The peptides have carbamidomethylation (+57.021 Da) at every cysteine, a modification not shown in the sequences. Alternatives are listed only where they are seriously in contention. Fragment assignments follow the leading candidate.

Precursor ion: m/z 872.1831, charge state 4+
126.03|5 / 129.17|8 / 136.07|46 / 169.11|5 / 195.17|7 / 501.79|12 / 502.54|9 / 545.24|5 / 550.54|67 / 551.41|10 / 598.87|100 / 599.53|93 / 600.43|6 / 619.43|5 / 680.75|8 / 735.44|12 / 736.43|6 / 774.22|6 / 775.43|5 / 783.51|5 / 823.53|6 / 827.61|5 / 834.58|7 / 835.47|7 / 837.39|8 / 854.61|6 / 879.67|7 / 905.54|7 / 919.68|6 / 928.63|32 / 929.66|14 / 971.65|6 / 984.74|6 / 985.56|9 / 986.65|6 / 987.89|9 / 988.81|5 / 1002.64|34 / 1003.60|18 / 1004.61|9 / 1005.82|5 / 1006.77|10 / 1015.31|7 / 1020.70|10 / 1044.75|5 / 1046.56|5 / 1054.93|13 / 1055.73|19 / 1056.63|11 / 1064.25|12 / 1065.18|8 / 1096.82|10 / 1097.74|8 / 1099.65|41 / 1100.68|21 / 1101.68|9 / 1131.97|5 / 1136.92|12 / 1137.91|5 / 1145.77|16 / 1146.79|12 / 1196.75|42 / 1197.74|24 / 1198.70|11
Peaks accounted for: -
Candidates: none found
Observed mass: 3484.703 Da

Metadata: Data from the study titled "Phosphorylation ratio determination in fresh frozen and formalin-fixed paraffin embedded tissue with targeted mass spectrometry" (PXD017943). The sample is from Homo sapiens. Conditions of this sample: material: fresh frozen brain tissue; clinical group: normal brain. Note that the instrument was Orbitrap Fusion Lumos. Fragment masses are of low resolution, good to about 0.5 m/z.